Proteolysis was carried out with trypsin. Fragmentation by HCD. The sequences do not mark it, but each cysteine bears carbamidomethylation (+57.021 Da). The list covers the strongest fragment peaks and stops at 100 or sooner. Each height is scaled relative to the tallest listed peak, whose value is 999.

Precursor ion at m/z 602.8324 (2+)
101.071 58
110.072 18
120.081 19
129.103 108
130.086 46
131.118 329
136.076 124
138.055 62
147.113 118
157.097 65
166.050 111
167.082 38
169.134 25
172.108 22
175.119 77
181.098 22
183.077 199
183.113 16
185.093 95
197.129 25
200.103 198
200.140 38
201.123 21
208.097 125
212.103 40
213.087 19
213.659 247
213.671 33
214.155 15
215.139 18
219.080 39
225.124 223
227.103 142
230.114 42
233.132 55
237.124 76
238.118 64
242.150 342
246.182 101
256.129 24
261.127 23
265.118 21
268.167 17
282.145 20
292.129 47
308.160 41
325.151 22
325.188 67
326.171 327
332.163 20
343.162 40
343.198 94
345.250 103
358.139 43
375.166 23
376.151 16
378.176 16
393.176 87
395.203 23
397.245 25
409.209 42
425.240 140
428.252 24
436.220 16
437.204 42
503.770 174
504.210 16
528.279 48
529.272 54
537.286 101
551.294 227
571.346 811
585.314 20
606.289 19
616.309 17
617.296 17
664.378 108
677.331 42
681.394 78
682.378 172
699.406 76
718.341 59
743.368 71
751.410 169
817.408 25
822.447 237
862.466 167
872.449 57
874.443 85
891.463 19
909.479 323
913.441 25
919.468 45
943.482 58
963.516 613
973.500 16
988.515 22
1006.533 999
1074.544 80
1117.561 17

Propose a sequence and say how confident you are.
LQTYQPEVVK (confidence 99%)

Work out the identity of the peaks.
147.113 y1, 246.182 y2, 345.250 y3, 571.346 y5, 699.406 y6, 862.466 y7, 963.516 y8, 242.150 b2, 343.198 b3, 129.103 y1-H2O, 130.086 y1-NH3, 681.394 y6-H2O, 682.378 y6-NH3, 1074.544 y9-NH3, 537.286 y9-H2O++, 225.124 b2-NH3, 325.188 b3-H2O, 326.171 b3-NH3, 616.309 b5-H2O, 617.296 b5-NH3, 214.155 a2, 375.166 int QTY-H2O, 393.176 int QTY, 425.240 int PEVV, 101.071 imm Q, 136.076 imm Y